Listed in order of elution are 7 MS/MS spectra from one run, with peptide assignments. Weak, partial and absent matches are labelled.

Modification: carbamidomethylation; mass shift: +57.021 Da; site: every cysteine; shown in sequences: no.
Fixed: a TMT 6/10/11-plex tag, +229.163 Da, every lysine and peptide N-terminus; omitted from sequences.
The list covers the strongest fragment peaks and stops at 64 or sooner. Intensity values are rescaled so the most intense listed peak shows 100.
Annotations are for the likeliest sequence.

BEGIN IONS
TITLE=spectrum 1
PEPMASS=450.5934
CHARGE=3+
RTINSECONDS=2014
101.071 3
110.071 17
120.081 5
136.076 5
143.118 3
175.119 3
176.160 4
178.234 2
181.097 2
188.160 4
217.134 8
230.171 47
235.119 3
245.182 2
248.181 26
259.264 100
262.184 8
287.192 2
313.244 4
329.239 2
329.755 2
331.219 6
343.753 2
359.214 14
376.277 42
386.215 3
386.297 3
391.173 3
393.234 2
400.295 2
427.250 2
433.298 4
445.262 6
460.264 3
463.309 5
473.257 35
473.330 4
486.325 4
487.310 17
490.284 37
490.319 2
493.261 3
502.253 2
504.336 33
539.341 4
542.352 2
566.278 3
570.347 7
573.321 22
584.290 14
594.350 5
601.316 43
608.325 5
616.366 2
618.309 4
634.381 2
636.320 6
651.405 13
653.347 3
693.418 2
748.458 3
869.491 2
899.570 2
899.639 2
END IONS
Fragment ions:
376.277,y(1)
504.336,y(2)
651.405,y(3)
748.458,y(4)
359.214,b(1)
473.257,b(2)
601.316,b(3)
486.325,y(2)-H2O
487.310,y(2)-NH3
634.381,y(3)-NH3
584.290,b(3)-NH3
331.219,a(1)
445.262,a(2)
573.321,a(3)
101.071,Imm-Q
120.081,Imm-F
230.171,whole tag
Interpretation: ENQPFQK isolated at M+1
How sure: 99%
Intensity explained: 49%
Cleavages seen: 6 of 6
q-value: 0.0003

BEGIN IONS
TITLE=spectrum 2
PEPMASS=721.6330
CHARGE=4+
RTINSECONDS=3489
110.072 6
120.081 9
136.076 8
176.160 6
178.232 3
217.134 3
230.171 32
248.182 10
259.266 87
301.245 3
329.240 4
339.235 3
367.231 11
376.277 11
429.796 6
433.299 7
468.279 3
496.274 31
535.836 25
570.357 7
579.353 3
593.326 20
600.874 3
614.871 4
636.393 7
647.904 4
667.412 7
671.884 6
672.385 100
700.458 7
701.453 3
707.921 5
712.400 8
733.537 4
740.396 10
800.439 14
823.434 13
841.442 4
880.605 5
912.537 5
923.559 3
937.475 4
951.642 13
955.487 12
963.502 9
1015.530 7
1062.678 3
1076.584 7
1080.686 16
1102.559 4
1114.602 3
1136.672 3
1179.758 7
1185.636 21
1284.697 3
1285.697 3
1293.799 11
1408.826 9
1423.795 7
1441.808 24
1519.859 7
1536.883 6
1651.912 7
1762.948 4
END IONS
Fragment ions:
376.277,y(1)
733.537,y(2)
880.605,y(3)
951.642,y(4)
1080.686,y(5)
1179.758,y(6)
1293.799,y(7)
1408.826,y(8)
1536.883,y(9)
1651.912,y(10)
367.231,b(1)
496.274,b(2)
593.326,b(3)
740.396,b(4)
841.442,b(5)
955.487,b(6)
1102.559,b(7)
1062.678,y(5)-H2O
1519.859,y(9)-NH3
1762.948,y(11)-NH3
823.434,b(5)-H2O
937.475,b(6)-H2O
339.235,a(1)
468.279,a(2)
712.400,a(4)
110.072,Imm-H
120.081,Imm-F
230.171,whole tag
Interpretation: HEPFTNFQDQN(+0.98)NVEAFKK isolated at M+2
How sure: 70%
Other possibilities: HEPFTNFQDQNN(+0.98)VEAFKK isolated at M+2 (15%)

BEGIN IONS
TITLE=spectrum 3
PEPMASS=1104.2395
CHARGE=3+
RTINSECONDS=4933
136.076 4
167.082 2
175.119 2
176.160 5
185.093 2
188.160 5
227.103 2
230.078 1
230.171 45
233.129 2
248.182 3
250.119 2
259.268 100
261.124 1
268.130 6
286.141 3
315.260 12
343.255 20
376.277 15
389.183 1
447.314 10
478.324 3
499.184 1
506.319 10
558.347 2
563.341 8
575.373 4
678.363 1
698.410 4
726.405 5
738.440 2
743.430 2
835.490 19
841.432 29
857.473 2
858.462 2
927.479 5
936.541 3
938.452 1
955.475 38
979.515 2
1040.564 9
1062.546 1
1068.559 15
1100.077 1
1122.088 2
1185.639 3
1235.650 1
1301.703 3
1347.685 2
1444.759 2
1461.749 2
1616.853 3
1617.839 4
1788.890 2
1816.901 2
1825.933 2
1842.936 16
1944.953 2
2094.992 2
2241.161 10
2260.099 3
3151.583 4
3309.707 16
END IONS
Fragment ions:
376.277,y(1)
447.314,y(2)
575.373,y(3)
738.440,y(4)
835.490,y(5)
936.541,y(6)
979.515,y(17)++
343.255,b(1)
506.319,b(2)
563.341,b(3)
726.405,b(4)
841.432,b(5)
955.475,b(6)
1068.559,b(7)
558.347,y(3)-NH3
938.452,b(6)-NH3
315.260,a(1)
478.324,a(2)
698.410,a(4)
927.479,a(6)
1040.564,a(7)
167.082,PS-H2O internal
185.093,PS internal
230.078,DN internal
233.129,PY-CO internal
261.124,PY internal
268.130,PST-H2O internal
286.141,PST internal
389.183,PYQ internal
499.184,YGYD internal
136.076,Imm-Y
230.171,whole tag
Interpretation: LYGYDNIPSTLPETAGTTGGLTPYQAK with an aluminium ion in place of three protons (+23.958 Da); the site is not settled
How sure: 90%

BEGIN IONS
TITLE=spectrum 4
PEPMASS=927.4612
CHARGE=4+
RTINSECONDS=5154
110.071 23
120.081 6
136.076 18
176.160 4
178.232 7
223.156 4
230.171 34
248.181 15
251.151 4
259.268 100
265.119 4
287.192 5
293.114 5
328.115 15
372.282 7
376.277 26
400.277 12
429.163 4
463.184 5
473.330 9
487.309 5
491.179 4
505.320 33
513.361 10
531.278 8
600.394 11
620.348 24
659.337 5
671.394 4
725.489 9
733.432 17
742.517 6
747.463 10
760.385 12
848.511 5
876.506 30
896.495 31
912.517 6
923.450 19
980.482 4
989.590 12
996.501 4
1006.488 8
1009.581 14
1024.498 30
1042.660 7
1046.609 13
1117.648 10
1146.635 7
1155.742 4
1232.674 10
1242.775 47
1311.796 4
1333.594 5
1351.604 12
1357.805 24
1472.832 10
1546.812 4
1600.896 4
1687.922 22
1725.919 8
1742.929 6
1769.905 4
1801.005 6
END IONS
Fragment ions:
376.277,y(1)
742.517,y(4)
1042.660,y(7)
1155.742,y(8)
1242.775,y(9)
1357.805,y(10)
1472.832,y(11)
1600.896,y(12)
1687.922,y(13)
1801.005,y(14)
531.278,b(2)
659.337,b(3)
760.385,b(4)
923.450,b(5)
1024.498,b(6)
1351.604,b(9)
725.489,y(4)-NH3
1006.488,b(6)-H2O
1333.594,b(9)-H2O
996.501,a(6)
328.115,PDD internal
429.163,TPDD internal
491.179,PDDY internal
136.076,Imm-Y
230.171,whole tag
Interpretation: WDQTYTPDDYVYEISQDN(+0.98)SLSNVPLRK isolated at M+1
How sure: 85%
Other possibilities: anything else (15%)
Intensity explained: 41%
Cleavages seen: 16 of 26

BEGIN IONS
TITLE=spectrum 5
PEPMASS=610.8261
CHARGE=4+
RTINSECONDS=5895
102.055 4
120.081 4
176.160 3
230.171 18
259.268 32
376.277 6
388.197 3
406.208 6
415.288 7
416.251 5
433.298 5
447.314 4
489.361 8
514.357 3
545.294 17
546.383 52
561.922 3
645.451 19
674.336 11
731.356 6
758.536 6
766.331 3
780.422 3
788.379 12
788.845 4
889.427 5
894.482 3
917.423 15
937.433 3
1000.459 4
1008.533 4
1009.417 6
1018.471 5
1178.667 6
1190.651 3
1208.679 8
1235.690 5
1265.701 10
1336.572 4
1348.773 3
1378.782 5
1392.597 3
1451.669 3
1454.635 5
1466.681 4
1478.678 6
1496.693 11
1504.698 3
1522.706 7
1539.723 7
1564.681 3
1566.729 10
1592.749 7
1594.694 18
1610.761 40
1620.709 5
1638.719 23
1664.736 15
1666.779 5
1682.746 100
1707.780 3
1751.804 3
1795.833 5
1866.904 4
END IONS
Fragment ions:
489.361,y(2)
546.383,y(3)
645.451,y(4)
758.536,y(5)
1208.679,y(9)
416.251,b(1)
545.294,b(2)
674.336,b(3)
731.356,b(4)
788.379,b(5)
917.423,b(6)
1018.471,b(7)
1682.746,b(13)
1795.833,b(14)
1000.459,b(7)-H2O
1664.736,b(13)-H2O
889.427,a(6)
415.288,GK internal
514.357,VGK internal
102.055,Imm-E
230.171,whole tag
Interpretation: WEEGGETLTPSLDLVGKI plus a potassium ion in place of a proton (+37.956 Da), site not determined
How sure: 90%

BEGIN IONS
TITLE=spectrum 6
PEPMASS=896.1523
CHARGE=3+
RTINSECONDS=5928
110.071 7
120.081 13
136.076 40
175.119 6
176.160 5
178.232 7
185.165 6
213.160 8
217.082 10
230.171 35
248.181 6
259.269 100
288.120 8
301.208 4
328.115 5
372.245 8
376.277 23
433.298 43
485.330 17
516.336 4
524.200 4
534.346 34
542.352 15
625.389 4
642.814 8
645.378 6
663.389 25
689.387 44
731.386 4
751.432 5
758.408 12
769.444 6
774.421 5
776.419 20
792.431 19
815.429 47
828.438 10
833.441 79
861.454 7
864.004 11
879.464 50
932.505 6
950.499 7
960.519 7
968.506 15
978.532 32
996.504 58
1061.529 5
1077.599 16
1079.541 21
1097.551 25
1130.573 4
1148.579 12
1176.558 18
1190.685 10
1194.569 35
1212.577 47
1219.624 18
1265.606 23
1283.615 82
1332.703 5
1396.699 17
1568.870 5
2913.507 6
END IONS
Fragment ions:
376.277,y(1)
433.298,y(2)
534.346,y(3)
663.389,y(4)
792.431,y(5)
879.464,y(6)
978.532,y(7)
1077.599,y(8)
1190.685,y(9)
645.378,y(10)++
301.208,b(1)
372.245,b(2)
485.330,b(3)
542.352,b(4)
689.387,b(5)
776.419,b(6)
833.441,b(7)
996.504,b(8)
1097.551,b(9)
1212.577,b(10)
1283.615,b(11)
1396.699,b(12)
516.336,y(3)-H2O
774.421,y(5)-H2O
861.454,y(6)-H2O
960.519,y(7)-H2O
625.389,b(5)-CH4SO
758.408,b(6)-H2O
769.444,b(7)-CH4SO
815.429,b(7)-H2O
932.505,b(8)-CH4SO
1079.541,b(9)-H2O
1148.579,b(10)-CH4SO
1194.569,b(10)-H2O
1219.624,b(11)-CH4SO
1265.606,b(11)-H2O
1332.703,b(12)-CH4SO
968.506,a(8)
185.165,LV-CO internal
213.160,LV internal
217.082,TD internal
288.120,TDA internal
136.076,Imm-Y
230.171,whole tag
Interpretation: AALGM(+15.99)SGYTDALVLVVSEETGK isolated at M+1
How sure: 99%
Intensity explained: 81%
Cleavages seen: 21 of 21
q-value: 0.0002

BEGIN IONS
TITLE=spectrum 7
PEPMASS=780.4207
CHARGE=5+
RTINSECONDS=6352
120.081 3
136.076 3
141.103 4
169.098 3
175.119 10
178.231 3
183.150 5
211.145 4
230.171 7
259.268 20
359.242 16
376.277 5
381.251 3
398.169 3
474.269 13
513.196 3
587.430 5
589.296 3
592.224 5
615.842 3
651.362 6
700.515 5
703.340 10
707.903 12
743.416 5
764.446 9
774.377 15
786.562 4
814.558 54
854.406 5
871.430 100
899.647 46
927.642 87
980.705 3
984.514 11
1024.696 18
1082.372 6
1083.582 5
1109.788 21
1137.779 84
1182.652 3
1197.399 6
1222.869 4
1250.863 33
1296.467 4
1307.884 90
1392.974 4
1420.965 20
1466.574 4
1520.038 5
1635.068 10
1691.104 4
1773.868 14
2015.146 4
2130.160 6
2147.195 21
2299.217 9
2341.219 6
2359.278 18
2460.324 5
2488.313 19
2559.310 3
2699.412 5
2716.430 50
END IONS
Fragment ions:
175.119,y(1)
359.242,y(3)
474.269,y(4)
589.296,y(5)
703.340,y(6)
774.377,y(7)
871.430,y(8)
984.514,y(9)
1083.582,y(10)
1182.652,y(11)
1773.868,y(16)
587.430,b(1)
700.515,b(2)
814.558,b(3)
927.642,b(4)
1024.696,b(5)
1137.779,b(6)
1250.863,b(7)
1307.884,b(8)
1420.965,b(9)
1520.038,b(10)
1635.068,b(11)
2359.278,b(17)
2488.313,b(18)
2716.430,b(20)
854.406,y(8)-NH3
2699.412,b(20)-NH3
786.562,a(3)
899.647,a(4)
1109.788,a(6)
1222.869,a(7)
1392.974,a(9)
2460.324,a(18)
141.103,PA-CO internal
169.098,PA internal
183.150,IP-CO internal
211.145,IP internal
381.251,PIIG internal
398.169,PAND internal
513.196,PANDD internal
592.224,PD(+21.98)EID internal
230.171,whole tag
Interpretation: KLNIPIIGIVDTNCDPDEIDVVIPANDDAIR + a sodium ion in place of a proton (+21.982 Da) (site open)
How sure: 90%

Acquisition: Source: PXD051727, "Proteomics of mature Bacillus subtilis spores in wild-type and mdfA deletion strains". Origin (species): Bacillus subtilis PY79. Recorded for this sample: strain: PY79; material: mature spores; extract: high pH reversed-phase peptide fraction; fraction: 4. Proteolytic enzyme: trypsin. Spectra were acquired on Orbitrap Fusion.